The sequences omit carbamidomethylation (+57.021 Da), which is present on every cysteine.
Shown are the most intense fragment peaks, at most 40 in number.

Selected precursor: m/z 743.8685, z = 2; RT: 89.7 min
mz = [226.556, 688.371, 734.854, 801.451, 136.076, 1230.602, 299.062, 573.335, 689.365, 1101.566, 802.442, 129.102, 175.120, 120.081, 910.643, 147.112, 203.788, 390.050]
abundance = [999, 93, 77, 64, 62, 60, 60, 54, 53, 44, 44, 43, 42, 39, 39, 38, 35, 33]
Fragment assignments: 175.120: y1; 573.335: y5; 688.371: y6; 801.451: y7; 1101.566: y9; 1230.602: y10; 734.854: parent-H2O^2+
Match: QQENWLDVLEGR
P(correct): 99%
Mods: none
Formula: C64H99N19O22
Calculated mass: 1485.7212 Da
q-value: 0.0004
Precursor neutral mass: 1485.722 Da

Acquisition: Organism of origin: Fomitopsis pinicola. The protease used was trypsin. Measurements were performed with Orbitrap Exploris 480 as the instrument.